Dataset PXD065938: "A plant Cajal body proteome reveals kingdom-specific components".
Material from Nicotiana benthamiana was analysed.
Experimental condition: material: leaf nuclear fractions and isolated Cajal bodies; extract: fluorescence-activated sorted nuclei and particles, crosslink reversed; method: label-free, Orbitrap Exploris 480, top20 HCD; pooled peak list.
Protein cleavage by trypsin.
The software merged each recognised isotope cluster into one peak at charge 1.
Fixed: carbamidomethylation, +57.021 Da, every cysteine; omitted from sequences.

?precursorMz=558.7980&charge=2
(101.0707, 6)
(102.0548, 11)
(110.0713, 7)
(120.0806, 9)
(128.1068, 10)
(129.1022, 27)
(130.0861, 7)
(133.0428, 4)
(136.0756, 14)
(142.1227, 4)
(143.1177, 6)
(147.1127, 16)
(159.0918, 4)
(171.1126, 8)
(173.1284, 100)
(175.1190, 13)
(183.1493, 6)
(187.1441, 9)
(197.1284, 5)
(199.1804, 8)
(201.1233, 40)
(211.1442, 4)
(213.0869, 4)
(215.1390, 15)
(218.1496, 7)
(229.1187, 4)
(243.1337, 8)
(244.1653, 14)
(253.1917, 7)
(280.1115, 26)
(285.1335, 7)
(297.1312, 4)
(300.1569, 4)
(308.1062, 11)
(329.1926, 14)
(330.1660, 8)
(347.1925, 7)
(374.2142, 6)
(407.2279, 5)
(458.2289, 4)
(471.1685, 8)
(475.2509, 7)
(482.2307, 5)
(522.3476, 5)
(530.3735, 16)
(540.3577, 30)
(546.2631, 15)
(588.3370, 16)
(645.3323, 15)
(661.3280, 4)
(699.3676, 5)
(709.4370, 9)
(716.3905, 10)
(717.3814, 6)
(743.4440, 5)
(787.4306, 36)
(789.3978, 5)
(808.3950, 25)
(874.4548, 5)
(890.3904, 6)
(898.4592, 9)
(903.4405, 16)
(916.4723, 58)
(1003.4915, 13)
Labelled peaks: 147.11 -> y_1+, 218.15 -> y_2+, 347.19 -> y_3+, 475.25 -> y_4+, 588.34 -> y_5+, 716.39 -> y_6+, 787.43 -> y_7+, 916.47 -> y_8+, 201.12 -> b_2+, 330.17 -> b_3+, 129.10 -> y_1-H2O+, 130.09 -> y_1-NH3+, 458.23 -> y_4-NH3+, 699.37 -> y_6-NH3+, 898.46 -> y_8-H2O+, 173.13 -> a_2+, 215.14 -> internal-LE-CO, 243.13 -> internal-LE, 101.07 -> immonium Q, 102.05 -> immonium E
First choice: SLEAQLQEAK
Confidence in the match: 99%
Next best: none
Mods: none
Formula: C47H81N13O18
Precursor mass error: -0.7 ppm
Bonds covered: 8 of 9
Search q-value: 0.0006
Measured neutral mass: 1115.581 Da
Order not shown by the fragments: S1-L2